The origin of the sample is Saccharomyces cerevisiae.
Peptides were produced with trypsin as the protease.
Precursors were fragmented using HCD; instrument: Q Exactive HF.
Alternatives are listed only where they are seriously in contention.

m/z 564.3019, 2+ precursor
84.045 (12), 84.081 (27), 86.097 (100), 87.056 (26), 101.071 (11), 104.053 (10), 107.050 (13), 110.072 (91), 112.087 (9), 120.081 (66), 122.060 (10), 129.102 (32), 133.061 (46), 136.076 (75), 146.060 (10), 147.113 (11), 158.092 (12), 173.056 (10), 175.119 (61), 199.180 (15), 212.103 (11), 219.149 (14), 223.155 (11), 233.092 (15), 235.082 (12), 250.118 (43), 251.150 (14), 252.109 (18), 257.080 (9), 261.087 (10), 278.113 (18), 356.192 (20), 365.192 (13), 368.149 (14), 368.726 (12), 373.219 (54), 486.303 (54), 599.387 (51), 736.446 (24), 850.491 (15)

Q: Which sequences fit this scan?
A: NYNHLLPTR (prob. 99%)

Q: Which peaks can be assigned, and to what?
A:
86.097,imm L/I
110.072,imm H
136.076,imm Y
175.119,y1
486.303,y4
373.219,y3
599.387,y5
250.118,a2
87.056,a1
736.446,y6
356.192,y3-NH3
278.113,b2
252.109,int NH
850.491,y7
251.150,int HL
365.192,int NHL
368.726,y6²⁺
158.092,y1-NH3
223.155,int HL-CO
261.087,b2-NH3
112.087,imm R-NH3

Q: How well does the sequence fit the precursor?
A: The computed m/z is 564.3014; the error is therefore +0.8 ppm.

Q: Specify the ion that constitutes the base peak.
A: That's imm L/I at m/z 86.097, in other words the immonium ion of leucine or isoleucine.

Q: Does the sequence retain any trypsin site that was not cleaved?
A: None present.